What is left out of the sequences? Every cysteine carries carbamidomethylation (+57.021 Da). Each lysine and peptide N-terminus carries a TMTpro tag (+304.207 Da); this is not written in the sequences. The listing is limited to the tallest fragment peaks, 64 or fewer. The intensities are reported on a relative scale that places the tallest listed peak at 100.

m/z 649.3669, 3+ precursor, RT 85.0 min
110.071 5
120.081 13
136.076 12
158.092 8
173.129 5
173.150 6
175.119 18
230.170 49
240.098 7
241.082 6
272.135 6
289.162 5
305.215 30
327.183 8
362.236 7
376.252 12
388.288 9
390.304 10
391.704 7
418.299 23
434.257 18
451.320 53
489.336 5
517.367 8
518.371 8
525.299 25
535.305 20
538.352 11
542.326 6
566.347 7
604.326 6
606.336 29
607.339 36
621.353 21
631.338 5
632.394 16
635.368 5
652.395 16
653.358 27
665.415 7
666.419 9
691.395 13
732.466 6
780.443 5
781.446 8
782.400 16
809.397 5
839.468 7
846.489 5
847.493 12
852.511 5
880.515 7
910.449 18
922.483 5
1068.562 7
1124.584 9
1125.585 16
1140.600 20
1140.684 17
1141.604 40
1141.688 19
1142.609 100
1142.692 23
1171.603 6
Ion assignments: 451.320 [y1 +K], 538.352 [y2 +S], 652.395 [y3 +N], 852.511 [y5 +SL], 362.236 [b1 +G], 525.299 [b2 +Y], 653.358 [b3 +Q], 782.400 [b4 +E], 635.368 [y3-NH3], 136.076 [imm(Y)], 305.215 [intact tag]
Candidate: GYQEQIASLNSK
Conf.: secure
Modified residues: only the fixed ones; Theoretical neutral mass: 1945.0766 Da; Mass error: +1.2 ppm; Share of listed intensity explained: 22%; Protein match: Nesprin-1 (SYNE1, Q8NF91); Taxon: Homo sapiens; Neutral mass: 1945.079 Da

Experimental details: The sample originates from Homo sapiens. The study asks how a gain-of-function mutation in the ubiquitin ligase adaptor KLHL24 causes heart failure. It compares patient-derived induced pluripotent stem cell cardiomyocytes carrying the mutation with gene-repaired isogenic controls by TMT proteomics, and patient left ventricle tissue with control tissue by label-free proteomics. Protease: trypsin. Acquisition: HCD on Orbitrap Exploris 480.